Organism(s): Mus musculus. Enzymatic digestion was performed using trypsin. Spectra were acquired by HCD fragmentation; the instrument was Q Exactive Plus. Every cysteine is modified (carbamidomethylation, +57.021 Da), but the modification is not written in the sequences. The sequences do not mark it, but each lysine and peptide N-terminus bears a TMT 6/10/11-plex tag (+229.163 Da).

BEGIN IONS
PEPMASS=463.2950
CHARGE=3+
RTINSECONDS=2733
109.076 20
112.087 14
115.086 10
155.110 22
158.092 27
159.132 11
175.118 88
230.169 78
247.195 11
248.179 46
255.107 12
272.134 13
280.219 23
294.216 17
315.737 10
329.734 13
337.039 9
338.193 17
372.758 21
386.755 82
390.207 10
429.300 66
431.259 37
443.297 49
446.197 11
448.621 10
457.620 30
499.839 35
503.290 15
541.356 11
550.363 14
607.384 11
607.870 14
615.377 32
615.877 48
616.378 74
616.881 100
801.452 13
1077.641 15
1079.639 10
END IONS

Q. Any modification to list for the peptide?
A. No modifications to list.

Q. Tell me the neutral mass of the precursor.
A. Neutral mass = 3 × (m/z − 1.00728) = 1386.863 Da.

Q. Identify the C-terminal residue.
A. R, arginine.

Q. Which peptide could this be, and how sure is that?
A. {"KANILTNR": 0.99}

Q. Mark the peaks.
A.
| m/z | ion |
|---|---|
| 112.087 | imm R-NH3 |
| 158.092 | y1-NH3 |
| 175.118 | y1 |
| 230.169 | cleaved tag |
| 272.134 | y2-NH3 |
| 294.216 | b1^2+ |
| 329.734 | b2^2+ |
| 386.755 | b3^2+ |
| 390.207 | y3 |
| 443.297 | b4^2+ |
| 457.620 | precursor-NH3^3+ |
| 499.839 | b5^2+ |
| 503.290 | y4 |
| 541.356 | b6-H2O^2+ |
| 550.363 | b6^2+ |
| 607.384 | b7^2+ |
| 616.378 | y5 |
| 801.452 | y7 |

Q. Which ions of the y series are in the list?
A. y1, y3, y4, y5 and y7.